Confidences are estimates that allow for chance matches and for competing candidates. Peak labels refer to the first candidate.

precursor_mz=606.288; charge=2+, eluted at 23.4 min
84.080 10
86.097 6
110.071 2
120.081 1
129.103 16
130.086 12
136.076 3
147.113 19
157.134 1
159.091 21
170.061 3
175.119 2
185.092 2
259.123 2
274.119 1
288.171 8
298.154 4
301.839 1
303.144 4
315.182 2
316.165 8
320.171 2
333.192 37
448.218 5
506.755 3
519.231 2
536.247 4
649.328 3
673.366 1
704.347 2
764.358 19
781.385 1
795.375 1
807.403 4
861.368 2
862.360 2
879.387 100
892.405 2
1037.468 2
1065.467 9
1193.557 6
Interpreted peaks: 147.113 y1, 333.192 y2, 448.218 y3, 892.405 y7, 320.171 b2, 536.247 b4, 649.328 b5, 764.358 b6, 879.387 b7, 1065.467 b8, 129.103 y1-H2O, 130.086 y1-NH3, 315.182 y2-H2O, 316.165 y2-NH3, 303.144 b2-NH3, 861.368 b7-H2O, 862.360 b7-NH3, 1037.468 a8, 84.080 Imm-K-NH3, 86.097 Imm-L/I, 136.076 Imm-Y, 159.091 Imm-W
Suggested sequence: YRSELDDWK
How sure: 99%
Molecular formula: C54H78N14O18
Theoretical neutral mass: 1210.5619 Da
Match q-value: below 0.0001
Source protein: MEI5 protein (SMACR_08410, A0A8S8ZLR3)
Protein positions: 127-135
Precursor neutral mass: 1210.561 Da

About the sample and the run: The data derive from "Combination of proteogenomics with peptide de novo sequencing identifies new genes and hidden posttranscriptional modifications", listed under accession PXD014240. The analysed material came from Sordaria macrospora. The sample: strain: R19027 (wild type); genotype: wild type; genome: PRJNA391581; material: mycelium; time: 7 days; medium: BMM liquid medium; method: trypsin digestion, pH 8. Digestion: trypsin.